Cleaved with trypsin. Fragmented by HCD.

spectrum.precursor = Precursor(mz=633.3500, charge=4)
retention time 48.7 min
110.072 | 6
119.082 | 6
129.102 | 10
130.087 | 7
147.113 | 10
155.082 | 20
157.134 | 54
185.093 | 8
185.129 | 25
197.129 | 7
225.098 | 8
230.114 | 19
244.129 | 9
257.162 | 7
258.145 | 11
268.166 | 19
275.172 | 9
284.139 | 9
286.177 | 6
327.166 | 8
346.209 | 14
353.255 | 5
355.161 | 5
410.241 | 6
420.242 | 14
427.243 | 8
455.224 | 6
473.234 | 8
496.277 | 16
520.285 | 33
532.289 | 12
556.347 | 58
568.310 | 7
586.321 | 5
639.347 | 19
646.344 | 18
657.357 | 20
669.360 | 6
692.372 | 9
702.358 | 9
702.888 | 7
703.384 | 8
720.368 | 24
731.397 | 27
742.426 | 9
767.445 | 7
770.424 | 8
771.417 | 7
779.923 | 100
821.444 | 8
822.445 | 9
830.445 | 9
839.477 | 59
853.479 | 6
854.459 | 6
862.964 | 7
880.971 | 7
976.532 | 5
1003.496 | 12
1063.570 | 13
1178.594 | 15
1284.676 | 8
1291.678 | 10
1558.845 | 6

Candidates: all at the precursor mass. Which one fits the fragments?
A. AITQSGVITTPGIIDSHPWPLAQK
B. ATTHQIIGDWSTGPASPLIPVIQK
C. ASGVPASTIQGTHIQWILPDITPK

Option: A; peptide: AITQSGVITTPGIIDSHPWPLAQK. A count of matched b and y ions gives 23 for A, 3 for B and 1 for C.

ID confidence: 99%
Explained peaks:
110.072 → immonium H
129.102 → y1-H2O
130.087 → y1-NH3
147.113 → y1
155.082 → int(PG)
157.134 → a2
185.129 → b2
225.098 → int(SH)
230.114 → int(TQ)
244.129 → int(SGV)
257.162 → y2-H2O
258.145 → y2-NH3
268.166 → b3-H2O
275.172 → y2
284.139 → int(PW)
286.177 → b3
346.209 → y3
410.241 → int(PLAQ)
420.242 → y7++
496.277 → int(PGIID)
520.285 → y14+++
532.289 → y9++
556.347 → y5
639.347 → b7-H2O
646.344 → y11++
657.357 → b7
702.888 → y12++
703.384 → y12++ isotope
731.397 → y13++
742.426 → y6
771.417 → y14-NH3++
779.923 → y14++
821.444 → y15-H2O++
822.445 → y7-NH3
830.445 → y15++
839.477 → y7
853.479 → b9-H2O
854.459 → b9-NH3
880.971 → y16++
976.532 → y8
1063.570 → y9
1178.594 → y10
1291.678 → y11
1558.845 → y14